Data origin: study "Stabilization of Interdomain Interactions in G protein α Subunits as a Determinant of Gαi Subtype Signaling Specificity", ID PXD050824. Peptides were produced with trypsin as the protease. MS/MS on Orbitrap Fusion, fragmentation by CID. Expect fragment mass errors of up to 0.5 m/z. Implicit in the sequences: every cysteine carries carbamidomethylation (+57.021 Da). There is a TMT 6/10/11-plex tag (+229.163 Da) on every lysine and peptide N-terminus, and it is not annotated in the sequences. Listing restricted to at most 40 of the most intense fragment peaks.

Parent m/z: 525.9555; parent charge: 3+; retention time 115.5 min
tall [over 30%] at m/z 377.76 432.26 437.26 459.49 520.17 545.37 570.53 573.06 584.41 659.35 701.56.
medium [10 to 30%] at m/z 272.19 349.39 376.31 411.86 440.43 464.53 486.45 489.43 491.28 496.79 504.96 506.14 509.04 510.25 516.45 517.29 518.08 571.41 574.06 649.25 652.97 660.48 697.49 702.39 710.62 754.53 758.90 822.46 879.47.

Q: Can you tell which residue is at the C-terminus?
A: Arginine, symbol R.

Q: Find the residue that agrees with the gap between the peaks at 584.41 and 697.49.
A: A residue mass of 113.08, that of leucine or isoleucine (L/I), matches the observed gap of 113.08.

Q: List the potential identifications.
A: SPGILGYNICPR - 99%

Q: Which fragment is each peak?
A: {"272.19": "y2", "377.76": "b6^2", "411.86": "y6^2", "432.26": "y3", "440.43": "y7^2", "459.49": "b7^2", "496.79": "y8^2", "516.45": "b8^2", "520.17": "precursor-H2O^3", "545.37": "y4", "573.06": "b9^2", "584.41": "b4", "652.97": "b10^2", "659.35": "y5", "660.48": "y5 M+1", "697.49": "b5", "701.56": "b11^2", "754.53": "b6", "822.46": "y6", "879.47": "y7"}

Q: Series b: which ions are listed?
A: b4, b5, b6, b7, b8, b9, b10 and b11.